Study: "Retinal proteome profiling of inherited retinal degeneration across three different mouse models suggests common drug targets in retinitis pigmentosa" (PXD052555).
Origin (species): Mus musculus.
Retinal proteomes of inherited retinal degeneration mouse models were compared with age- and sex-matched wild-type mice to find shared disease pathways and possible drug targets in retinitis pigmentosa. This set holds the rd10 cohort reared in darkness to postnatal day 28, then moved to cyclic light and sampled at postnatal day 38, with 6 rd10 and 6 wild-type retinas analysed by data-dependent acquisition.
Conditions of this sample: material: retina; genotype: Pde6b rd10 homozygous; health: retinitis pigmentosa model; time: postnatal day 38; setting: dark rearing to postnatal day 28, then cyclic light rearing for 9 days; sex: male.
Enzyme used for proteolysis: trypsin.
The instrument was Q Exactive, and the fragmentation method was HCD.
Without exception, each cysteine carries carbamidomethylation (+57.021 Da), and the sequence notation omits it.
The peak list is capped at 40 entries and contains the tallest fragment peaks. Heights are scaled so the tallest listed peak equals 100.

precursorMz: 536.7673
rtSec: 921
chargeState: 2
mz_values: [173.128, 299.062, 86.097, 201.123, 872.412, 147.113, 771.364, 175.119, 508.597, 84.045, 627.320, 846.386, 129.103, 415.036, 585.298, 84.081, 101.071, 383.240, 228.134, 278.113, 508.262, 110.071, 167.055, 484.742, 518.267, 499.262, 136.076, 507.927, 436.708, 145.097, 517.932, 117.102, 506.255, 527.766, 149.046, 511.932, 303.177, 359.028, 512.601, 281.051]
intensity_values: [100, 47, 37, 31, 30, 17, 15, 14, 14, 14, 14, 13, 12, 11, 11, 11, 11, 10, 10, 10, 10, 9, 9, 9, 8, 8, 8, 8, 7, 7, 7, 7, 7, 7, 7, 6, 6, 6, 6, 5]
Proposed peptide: SLTGESDHVK - 99%
Modifications: none; Calculated mass: 1071.5197 Da; Error: +0.4 ppm; Bond coverage: 5 of 9; Specificity: one end was not made by the enzyme; Order not shown by the fragments: S1-L2, G4-E5, S6-D7, H8-V9
What each peak is:
mz,ion
84.045,immonium E-H2O
84.081,immonium K-NH3
86.097,immonium L/I
110.071,immonium H
129.103,y1-H2O
147.113,y1
173.128,a2
201.123,b2
383.240,y3
436.708,y8++
484.742,y9-NH3++
527.766,precursor-H2O++
585.298,y5
771.364,y7
872.412,y8